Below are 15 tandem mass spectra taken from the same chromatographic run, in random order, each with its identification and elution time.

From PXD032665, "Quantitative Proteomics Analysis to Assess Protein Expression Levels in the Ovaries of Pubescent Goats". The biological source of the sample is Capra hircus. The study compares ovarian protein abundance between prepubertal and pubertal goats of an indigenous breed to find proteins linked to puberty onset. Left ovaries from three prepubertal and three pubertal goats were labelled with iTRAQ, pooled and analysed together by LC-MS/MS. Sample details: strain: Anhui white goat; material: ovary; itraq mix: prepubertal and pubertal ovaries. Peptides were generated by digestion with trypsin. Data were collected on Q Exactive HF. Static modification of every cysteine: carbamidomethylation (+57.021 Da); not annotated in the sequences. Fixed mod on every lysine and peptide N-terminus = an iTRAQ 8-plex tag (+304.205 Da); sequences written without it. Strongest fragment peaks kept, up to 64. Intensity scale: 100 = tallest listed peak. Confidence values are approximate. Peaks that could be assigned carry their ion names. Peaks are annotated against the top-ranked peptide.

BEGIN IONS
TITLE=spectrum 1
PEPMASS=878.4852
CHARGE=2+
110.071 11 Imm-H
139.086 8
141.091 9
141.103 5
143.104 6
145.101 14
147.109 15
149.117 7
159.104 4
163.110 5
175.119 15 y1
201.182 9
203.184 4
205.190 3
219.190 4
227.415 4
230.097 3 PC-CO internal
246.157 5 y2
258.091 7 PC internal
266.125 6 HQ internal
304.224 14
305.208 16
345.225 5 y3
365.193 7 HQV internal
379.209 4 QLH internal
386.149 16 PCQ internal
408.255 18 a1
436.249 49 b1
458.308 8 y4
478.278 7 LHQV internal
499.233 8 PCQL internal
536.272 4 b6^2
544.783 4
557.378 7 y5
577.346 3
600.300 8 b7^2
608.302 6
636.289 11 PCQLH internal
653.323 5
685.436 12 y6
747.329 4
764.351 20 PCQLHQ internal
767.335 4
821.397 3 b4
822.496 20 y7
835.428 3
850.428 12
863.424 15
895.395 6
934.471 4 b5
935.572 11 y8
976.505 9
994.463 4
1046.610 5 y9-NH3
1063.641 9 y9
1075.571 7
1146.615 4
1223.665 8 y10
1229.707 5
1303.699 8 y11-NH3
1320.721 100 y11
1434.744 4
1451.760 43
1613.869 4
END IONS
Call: MPCQLHQVIVAR, 99%
RT: 37.7 min

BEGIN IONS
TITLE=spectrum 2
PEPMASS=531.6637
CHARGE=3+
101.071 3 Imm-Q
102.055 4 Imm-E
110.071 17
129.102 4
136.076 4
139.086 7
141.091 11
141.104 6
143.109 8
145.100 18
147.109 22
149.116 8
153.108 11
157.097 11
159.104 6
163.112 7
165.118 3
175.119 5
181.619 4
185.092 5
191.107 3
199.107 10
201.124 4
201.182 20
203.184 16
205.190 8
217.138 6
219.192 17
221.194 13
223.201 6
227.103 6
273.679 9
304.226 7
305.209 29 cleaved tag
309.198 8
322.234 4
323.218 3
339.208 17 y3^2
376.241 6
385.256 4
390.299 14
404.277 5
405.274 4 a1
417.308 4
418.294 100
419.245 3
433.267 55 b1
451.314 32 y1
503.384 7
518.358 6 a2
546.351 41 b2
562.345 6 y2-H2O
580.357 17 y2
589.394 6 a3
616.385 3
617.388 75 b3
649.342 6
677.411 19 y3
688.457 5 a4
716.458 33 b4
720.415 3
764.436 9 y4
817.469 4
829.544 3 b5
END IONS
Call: QLAVISPEK, 99%
RT: 37.4 min

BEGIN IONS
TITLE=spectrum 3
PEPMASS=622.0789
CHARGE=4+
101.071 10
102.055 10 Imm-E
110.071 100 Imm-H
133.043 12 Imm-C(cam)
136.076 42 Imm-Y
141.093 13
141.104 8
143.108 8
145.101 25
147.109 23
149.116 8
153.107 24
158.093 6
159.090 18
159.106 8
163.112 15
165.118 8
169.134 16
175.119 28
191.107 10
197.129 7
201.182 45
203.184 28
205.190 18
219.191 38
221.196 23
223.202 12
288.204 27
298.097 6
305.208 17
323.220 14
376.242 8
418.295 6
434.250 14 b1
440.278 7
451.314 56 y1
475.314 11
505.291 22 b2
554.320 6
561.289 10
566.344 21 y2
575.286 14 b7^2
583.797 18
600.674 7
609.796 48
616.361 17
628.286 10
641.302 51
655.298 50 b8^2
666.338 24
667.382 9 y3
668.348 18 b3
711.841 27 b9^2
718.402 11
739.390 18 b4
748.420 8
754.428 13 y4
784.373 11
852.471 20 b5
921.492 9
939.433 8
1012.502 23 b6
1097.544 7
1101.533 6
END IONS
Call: EAYALCHCLPVLSTDK, 99%
RT: 45.9 min

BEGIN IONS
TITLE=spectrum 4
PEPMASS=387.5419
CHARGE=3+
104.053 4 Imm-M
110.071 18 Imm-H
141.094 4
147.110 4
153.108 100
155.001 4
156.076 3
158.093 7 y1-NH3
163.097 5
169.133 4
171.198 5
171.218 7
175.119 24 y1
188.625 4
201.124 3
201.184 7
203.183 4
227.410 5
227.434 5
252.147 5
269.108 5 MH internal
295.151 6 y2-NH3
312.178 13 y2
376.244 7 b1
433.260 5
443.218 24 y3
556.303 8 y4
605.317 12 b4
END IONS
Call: AGGDLMHR, 99%
RT: 22.5 min

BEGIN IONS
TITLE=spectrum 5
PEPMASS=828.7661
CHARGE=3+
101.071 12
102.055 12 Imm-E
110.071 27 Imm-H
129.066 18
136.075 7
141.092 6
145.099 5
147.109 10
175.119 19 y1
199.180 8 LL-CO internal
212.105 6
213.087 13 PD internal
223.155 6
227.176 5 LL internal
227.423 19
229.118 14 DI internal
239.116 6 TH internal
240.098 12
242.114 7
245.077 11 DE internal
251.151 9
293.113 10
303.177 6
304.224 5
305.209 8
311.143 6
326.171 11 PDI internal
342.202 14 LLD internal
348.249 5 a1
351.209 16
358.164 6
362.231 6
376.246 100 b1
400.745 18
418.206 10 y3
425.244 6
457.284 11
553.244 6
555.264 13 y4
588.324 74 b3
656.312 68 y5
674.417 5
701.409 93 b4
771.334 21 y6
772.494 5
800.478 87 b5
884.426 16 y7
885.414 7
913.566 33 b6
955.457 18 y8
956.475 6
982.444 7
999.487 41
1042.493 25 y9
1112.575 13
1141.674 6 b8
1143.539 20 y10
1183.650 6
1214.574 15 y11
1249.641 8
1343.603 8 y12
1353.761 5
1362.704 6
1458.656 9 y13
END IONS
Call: APDIVLLDEATSALDTHNER, 99%
RT: 55.9 min

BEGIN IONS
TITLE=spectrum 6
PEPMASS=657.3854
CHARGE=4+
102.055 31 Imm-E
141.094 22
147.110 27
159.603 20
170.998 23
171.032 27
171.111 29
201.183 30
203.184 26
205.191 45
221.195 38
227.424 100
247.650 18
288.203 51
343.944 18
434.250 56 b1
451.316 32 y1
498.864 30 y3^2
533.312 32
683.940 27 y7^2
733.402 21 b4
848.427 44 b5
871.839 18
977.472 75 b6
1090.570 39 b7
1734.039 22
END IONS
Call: EVAEDELVAAEGLLKK, 99%
RT: 52.2 min

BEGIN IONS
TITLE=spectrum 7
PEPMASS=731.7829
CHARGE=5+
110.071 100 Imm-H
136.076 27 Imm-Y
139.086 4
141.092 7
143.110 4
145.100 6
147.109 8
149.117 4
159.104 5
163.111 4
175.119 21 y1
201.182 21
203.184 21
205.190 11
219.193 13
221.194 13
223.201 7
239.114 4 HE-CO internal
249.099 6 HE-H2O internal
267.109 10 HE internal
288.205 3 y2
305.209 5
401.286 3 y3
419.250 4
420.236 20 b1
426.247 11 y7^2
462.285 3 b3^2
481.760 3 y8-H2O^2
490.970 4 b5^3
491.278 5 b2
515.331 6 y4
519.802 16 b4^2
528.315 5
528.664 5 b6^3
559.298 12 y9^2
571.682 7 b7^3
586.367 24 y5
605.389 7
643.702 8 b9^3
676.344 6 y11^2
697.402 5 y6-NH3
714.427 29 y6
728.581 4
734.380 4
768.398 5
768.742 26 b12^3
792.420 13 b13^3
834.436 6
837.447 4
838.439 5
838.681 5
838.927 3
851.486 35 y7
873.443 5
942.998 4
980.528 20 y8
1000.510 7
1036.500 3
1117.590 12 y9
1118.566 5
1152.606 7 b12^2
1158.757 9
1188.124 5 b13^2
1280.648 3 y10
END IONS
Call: DAKDKLESEMEDAYHEHQANLLR, 99%
RT: 43.6 min

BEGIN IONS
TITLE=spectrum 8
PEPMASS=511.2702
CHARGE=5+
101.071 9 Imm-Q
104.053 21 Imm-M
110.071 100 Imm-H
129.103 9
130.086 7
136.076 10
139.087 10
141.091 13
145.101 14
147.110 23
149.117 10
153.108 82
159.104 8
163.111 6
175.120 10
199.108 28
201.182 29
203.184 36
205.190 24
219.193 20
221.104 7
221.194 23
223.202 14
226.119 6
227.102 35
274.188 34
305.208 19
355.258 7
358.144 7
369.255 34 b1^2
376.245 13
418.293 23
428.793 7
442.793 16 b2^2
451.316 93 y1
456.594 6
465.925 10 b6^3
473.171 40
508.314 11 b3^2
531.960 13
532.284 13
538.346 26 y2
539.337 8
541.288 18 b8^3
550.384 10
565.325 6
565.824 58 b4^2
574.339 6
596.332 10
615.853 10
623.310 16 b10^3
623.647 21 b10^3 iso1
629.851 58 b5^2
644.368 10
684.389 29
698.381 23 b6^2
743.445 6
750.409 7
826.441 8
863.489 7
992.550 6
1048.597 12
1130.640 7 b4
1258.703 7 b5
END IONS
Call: KFMDQHPEMDFSK, 99%
RT: 37.0 min

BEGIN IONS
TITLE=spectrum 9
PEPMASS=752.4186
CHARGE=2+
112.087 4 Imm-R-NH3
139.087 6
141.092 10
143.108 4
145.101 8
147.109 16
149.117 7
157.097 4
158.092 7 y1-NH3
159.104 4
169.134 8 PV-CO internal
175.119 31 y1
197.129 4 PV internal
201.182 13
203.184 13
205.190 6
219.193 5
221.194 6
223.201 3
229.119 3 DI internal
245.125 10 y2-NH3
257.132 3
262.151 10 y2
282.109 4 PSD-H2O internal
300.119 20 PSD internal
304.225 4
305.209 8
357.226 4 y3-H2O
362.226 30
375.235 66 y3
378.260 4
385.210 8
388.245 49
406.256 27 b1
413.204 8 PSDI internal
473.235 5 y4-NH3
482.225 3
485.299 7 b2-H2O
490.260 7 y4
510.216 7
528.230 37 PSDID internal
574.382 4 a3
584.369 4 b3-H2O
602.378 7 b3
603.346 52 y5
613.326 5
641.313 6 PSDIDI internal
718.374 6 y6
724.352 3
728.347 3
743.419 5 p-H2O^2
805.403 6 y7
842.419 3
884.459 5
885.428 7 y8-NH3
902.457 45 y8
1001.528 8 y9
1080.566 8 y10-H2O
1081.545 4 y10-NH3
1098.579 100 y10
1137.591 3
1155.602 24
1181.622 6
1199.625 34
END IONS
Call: TPVPSDIDISR, 99%
RT: 37.4 min

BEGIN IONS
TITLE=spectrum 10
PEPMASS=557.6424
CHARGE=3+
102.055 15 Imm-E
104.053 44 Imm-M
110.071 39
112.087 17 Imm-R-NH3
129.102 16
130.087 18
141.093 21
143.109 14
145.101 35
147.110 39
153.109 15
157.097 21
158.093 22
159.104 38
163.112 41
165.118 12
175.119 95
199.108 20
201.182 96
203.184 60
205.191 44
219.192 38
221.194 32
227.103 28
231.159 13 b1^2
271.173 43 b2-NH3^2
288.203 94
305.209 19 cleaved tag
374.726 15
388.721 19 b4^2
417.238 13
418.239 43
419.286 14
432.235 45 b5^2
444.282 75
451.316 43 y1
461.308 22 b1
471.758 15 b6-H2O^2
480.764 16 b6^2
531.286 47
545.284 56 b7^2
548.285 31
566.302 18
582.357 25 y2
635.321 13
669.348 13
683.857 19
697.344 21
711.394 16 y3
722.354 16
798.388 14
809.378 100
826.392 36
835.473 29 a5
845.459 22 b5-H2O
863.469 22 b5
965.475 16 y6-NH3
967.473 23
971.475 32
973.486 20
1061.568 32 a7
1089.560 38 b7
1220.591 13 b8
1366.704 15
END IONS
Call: RPMSSPEMK, 99%
Likely also present: SSSMEIR [z=2] - y1 175.119, y2 288.203, y4 548.285, b3 566.302, b4 697.344, b5 826.392
RT: 24.8 min

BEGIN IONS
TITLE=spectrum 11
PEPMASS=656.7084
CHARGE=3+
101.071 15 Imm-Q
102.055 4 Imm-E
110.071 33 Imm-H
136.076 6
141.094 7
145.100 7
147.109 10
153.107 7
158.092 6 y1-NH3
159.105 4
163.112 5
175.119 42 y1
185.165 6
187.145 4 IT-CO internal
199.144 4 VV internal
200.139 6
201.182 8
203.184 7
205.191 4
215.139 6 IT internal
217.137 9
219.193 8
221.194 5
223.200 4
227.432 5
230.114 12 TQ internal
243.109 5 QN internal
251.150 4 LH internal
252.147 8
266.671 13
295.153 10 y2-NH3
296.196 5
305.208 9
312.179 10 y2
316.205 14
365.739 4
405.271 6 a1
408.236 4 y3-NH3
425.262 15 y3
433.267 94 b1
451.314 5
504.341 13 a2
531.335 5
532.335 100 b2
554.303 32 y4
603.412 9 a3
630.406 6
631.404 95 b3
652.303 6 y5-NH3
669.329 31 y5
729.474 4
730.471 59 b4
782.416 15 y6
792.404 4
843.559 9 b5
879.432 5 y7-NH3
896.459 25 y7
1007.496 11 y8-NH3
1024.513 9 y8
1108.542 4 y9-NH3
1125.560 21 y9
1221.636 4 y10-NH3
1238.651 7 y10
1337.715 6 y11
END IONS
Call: QVVVITQNIDELHR, 99%
RT: 44.1 min

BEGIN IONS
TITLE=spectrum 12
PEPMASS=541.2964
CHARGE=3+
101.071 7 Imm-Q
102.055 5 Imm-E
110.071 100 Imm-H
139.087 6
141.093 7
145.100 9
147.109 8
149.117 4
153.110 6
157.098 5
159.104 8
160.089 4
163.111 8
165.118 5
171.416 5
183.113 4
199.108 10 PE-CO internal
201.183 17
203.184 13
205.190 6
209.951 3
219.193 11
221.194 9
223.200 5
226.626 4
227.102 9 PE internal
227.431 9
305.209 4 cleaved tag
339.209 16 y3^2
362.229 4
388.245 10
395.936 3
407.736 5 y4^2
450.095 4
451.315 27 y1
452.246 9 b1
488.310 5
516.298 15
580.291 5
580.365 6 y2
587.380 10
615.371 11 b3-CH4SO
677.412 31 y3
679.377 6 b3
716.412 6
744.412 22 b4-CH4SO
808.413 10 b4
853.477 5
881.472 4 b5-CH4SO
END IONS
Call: M(ox)QVEHPEK, 99%
RT: 20.5 min

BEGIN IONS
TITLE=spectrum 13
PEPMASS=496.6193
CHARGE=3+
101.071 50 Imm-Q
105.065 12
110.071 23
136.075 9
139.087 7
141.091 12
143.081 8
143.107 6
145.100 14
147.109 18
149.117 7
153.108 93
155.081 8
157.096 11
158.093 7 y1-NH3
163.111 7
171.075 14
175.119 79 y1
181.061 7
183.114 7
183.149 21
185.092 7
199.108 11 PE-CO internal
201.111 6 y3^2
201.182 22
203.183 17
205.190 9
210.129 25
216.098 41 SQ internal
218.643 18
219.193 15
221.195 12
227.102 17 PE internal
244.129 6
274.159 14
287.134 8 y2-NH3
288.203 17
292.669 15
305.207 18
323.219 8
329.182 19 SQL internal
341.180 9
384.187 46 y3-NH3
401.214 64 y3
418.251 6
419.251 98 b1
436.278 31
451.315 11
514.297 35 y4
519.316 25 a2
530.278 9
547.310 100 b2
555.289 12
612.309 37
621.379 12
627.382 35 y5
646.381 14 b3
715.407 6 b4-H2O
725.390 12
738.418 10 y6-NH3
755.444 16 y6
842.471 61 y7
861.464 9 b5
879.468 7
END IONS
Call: NQVSQLLPER, 99%
RT: 38.1 min

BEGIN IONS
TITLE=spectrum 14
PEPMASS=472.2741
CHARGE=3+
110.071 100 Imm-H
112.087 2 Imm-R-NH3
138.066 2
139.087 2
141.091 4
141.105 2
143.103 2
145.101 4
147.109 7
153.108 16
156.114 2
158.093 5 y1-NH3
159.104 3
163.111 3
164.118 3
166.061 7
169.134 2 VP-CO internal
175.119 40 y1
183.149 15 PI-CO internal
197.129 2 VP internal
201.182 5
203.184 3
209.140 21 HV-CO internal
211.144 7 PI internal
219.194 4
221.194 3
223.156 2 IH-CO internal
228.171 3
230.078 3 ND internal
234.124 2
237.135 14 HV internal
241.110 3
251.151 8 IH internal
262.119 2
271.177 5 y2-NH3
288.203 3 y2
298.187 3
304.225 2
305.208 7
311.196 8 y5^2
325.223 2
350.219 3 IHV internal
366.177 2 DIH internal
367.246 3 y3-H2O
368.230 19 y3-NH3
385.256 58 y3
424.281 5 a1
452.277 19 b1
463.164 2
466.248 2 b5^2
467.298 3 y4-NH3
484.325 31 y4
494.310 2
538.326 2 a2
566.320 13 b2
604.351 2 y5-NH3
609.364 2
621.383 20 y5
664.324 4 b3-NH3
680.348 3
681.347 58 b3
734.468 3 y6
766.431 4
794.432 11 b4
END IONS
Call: FNDIHVPIR, 99%
RT: 41.0 min

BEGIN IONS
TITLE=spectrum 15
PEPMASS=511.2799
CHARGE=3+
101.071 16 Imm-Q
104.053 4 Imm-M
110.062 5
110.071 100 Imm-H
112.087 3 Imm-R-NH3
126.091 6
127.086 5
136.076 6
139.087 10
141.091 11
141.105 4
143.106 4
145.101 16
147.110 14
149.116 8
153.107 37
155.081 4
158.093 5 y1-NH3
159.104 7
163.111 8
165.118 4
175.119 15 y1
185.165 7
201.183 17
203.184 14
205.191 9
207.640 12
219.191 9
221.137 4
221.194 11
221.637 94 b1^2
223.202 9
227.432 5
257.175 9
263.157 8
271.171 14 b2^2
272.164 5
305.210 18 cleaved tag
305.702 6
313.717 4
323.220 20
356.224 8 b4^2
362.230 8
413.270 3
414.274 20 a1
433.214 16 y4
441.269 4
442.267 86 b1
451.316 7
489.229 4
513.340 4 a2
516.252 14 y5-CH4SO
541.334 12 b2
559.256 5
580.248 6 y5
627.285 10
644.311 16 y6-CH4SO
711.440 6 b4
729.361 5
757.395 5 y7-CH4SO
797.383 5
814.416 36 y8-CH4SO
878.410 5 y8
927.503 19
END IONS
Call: HVIGLQM(ox)GSNR, 99%
RT: 26.1 min